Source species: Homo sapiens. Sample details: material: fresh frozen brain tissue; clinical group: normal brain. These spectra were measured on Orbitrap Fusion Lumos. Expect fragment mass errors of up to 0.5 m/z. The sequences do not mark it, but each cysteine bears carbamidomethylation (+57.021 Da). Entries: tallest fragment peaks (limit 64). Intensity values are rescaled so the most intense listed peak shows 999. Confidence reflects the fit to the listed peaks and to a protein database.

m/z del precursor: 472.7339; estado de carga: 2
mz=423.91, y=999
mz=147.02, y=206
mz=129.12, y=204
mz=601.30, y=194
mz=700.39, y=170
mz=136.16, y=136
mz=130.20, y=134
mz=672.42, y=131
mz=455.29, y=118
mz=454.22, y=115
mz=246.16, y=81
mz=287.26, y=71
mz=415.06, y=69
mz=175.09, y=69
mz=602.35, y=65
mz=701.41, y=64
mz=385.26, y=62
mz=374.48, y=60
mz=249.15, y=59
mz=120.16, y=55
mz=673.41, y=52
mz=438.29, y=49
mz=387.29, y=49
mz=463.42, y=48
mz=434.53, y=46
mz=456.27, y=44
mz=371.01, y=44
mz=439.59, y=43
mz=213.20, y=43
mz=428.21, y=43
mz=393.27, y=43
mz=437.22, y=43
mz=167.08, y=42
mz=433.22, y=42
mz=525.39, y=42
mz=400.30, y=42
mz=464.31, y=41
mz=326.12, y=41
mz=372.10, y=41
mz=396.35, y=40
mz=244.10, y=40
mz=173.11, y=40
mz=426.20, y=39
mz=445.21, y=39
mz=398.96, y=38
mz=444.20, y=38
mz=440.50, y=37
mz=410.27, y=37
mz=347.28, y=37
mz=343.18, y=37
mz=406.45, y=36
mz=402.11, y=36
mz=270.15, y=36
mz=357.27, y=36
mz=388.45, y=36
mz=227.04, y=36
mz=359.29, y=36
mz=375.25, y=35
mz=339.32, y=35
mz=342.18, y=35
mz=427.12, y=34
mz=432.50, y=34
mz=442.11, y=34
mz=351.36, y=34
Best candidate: QQKS(+79.97)FVK
Certainty: favoured, 80%
Lower-ranked matches: n/a
Annotation:
mz=423.91, y=999, ion=parent-98^2
mz=147.02, y=206, ion=y1
mz=129.12, y=204, ion=y1-18
mz=601.30, y=194, ion=b5-98
mz=700.39, y=170, ion=b6-98
mz=136.16, y=136, ion=n/a
mz=130.20, y=134, ion=n/a
mz=672.42, y=131, ion=n/a
mz=455.29, y=118, ion=n/a
mz=454.22, y=115, ion=b4-98
mz=246.16, y=81, ion=y2
mz=287.26, y=71, ion=n/a
mz=415.06, y=69, ion=n/a
mz=175.09, y=69, ion=n/a
mz=602.35, y=65, ion=b5-98+i
mz=701.41, y=64, ion=b6-98+i
mz=385.26, y=62, ion=b3
mz=374.48, y=60, ion=n/a
mz=249.15, y=59, ion=n/a
mz=120.16, y=55, ion=imm(F)
mz=673.41, y=52, ion=n/a
mz=438.29, y=49, ion=n/a
mz=387.29, y=49, ion=n/a
mz=463.42, y=48, ion=n/a
mz=434.53, y=46, ion=n/a
mz=456.27, y=44, ion=n/a
mz=371.01, y=44, ion=n/a
mz=439.59, y=43, ion=n/a
mz=213.20, y=43, ion=n/a
mz=428.21, y=43, ion=n/a
mz=393.27, y=43, ion=y3
mz=437.22, y=43, ion=n/a
mz=167.08, y=42, ion=n/a
mz=433.22, y=42, ion=n/a
mz=525.39, y=42, ion=n/a
mz=400.30, y=42, ion=n/a
mz=464.31, y=41, ion=n/a
mz=326.12, y=41, ion=n/a
mz=372.10, y=41, ion=n/a
mz=396.35, y=40, ion=n/a
mz=244.10, y=40, ion=n/a
mz=173.11, y=40, ion=n/a
mz=426.20, y=39, ion=n/a
mz=445.21, y=39, ion=n/a
mz=398.96, y=38, ion=n/a
mz=444.20, y=38, ion=n/a
mz=440.50, y=37, ion=n/a
mz=410.27, y=37, ion=n/a
mz=347.28, y=37, ion=n/a
mz=343.18, y=37, ion=n/a
mz=406.45, y=36, ion=n/a
mz=402.11, y=36, ion=n/a
mz=270.15, y=36, ion=n/a
mz=357.27, y=36, ion=a3
mz=388.45, y=36, ion=n/a
mz=227.04, y=36, ion=n/a
mz=359.29, y=36, ion=n/a
mz=375.25, y=35, ion=n/a
mz=339.32, y=35, ion=n/a
mz=342.18, y=35, ion=n/a
mz=427.12, y=34, ion=n/a
mz=432.50, y=34, ion=n/a
mz=442.11, y=34, ion=n/a
mz=351.36, y=34, ion=n/a